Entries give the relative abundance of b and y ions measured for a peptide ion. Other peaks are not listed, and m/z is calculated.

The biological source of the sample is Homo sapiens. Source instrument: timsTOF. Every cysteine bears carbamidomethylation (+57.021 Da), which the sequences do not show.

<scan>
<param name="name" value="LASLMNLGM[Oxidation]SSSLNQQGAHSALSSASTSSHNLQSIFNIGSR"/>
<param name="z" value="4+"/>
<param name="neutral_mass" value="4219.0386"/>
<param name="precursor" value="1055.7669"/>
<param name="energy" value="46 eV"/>
<mass_to_charge>516.285 630.328 693.368 743.412 806.452 947.469 1021.543 1053.532 1058.001 1134.627 1236.615</mass_to_charge>
<RelativeIntensity>100 61 17 69 29 69 28 53 100 52 77</RelativeIntensity>
<ion>"b5" "b6" "y6" "b7" "y7" "b9" "y9" "y20 2+" "b21 2+" "y10" "y24 2+"</ion>
</scan>

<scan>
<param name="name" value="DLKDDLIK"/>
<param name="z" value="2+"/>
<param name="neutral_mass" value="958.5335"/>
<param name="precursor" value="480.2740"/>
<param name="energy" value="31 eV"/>
<mass_to_charge>260.197 373.281 472.240 488.308 587.267 603.335 700.351 731.430 844.514</mass_to_charge>
<RelativeIntensity>50 45 100 32 83 60 72 40 20</RelativeIntensity>
<ion>"y2" "y3" "b4" "y4" "b5" "y5" "b6" "y6" "y7"</ion>
</scan>

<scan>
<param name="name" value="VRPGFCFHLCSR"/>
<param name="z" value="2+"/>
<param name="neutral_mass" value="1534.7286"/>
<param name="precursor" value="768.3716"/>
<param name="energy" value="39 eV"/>
<mass_to_charge>256.177 262.151 422.182 535.266 557.319 672.325 717.350 819.393 864.419 979.424 1001.477 1280.566</mass_to_charge>
<RelativeIntensity>58 64 30 39 60 58 57 100 56 57 33 96</RelativeIntensity>
<ion>"b2" "y2" "y3" "y4" "b5" "y5" "b6" "y6" "b7" "y7" "b8" "y10"</ion>
</scan>

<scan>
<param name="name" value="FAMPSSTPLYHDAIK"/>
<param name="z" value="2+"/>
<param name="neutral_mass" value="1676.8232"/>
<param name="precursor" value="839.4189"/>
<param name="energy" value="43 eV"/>
<mass_to_charge>331.234 446.261 583.320 722.318 746.383 956.520 1057.568 1231.632 1232.577</mass_to_charge>
<RelativeIntensity>64 100 54 68 58 47 67 26 63</RelativeIntensity>
<ion>"y3" "y4" "y5" "b7" "y6" "y8" "y9" "y11" "b11"</ion>
</scan>

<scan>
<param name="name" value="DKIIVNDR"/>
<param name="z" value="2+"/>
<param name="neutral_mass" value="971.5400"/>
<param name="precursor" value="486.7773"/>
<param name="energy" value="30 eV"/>
<mass_to_charge>244.129 290.146 357.213 404.189 470.297 503.257 569.366 616.341 729.425 798.436</mass_to_charge>
<RelativeIntensity>12 8 22 8 9 62 5 100 94 6</RelativeIntensity>
<ion>"b2" "y2" "b3" "y3" "b4" "y4" "b5" "y5" "y6" "b7"</ion>
</scan>

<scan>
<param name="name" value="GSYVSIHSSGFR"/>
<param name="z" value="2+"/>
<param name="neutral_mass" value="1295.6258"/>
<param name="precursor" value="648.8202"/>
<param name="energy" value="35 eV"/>
<mass_to_charge>308.124 322.187 379.209 407.193 466.241 494.225 553.273 607.309 690.332 744.367 803.416 831.400 890.448 918.432 975.453 989.516 1122.521 1152.580 1239.612</mass_to_charge>
<RelativeIntensity>24 2 7 14 15 16 64 6 100 9 41 3 87 3 2 21 3 5 1</RelativeIntensity>
<ion>"b3" "y2" "y3" "b4" "y4" "b5" "y5" "b6" "y6" "b7" "y7" "b8" "y8" "b9" "b10" "y9" "b11" "y10" "y11"</ion>
</scan>

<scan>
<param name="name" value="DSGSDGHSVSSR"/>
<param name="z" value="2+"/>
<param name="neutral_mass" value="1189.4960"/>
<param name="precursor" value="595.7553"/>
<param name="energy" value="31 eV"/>
<mass_to_charge>349.183 535.283 729.364 743.259 844.391</mass_to_charge>
<RelativeIntensity>73 48 57 100 52</RelativeIntensity>
<ion>"y3" "y5" "y7" "b8" "y8"</ion>
</scan>

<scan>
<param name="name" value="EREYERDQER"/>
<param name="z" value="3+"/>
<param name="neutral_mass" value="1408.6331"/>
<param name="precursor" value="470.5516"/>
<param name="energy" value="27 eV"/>
<mass_to_charge>304.162 352.178 415.194 432.204 432.220 498.231 547.247 562.752 618.268 707.299</mass_to_charge>
<RelativeIntensity>60 100 28 68 42 36 12 62 34 25</RelativeIntensity>
<ion>"y2" "y5 2+" "b3" "b6 2+" "y3" "y7 2+" "y4" "y8 2+" "b9 2+" "b5"</ion>
</scan>

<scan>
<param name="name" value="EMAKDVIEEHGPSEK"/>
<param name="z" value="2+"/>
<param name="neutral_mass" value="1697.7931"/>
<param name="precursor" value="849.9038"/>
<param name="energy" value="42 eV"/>
<mass_to_charge>332.127 460.222 517.262 575.249 654.321 674.318 783.363 787.402 912.406 916.444 1025.490 1239.585 1367.680</mass_to_charge>
<RelativeIntensity>48 62 37 79 88 85 92 80 36 53 100 65 91</RelativeIntensity>
<ion>"b3" "b4" "y5" "b5" "y6" "b6" "y7" "b7" "y8" "b8" "y9" "y11" "y12"</ion>
</scan>

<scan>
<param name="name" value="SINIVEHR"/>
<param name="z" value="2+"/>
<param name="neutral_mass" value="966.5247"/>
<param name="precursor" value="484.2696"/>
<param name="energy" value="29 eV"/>
<mass_to_charge>312.178 315.166 428.250 441.220 540.289 653.373 767.416</mass_to_charge>
<RelativeIntensity>29 46 42 34 100 35 48</RelativeIntensity>
<ion>"y2" "b3" "b4" "y3" "y4" "y5" "y6"</ion>
</scan>

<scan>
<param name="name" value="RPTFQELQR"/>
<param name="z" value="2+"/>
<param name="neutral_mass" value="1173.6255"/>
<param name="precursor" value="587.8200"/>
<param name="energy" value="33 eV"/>
<mass_to_charge>303.178 416.262 545.304 630.336 673.363 759.378 820.431 872.462 921.479 1000.521 1018.532</mass_to_charge>
<RelativeIntensity>100 92 68 15 45 44 56 33 54 77 74</RelativeIntensity>
<ion>"y2" "y3" "y4" "b5" "y5" "b6" "y6" "b7" "y7" "b8" "y8"</ion>
</scan>

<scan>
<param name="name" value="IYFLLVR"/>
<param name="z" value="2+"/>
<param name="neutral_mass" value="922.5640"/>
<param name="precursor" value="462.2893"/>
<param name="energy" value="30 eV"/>
<mass_to_charge>387.271 424.223 500.355 537.307 647.424 810.487</mass_to_charge>
<RelativeIntensity>21 11 29 13 100 60</RelativeIntensity>
<ion>"y3" "b3" "y4" "b4" "y5" "y6"</ion>
</scan>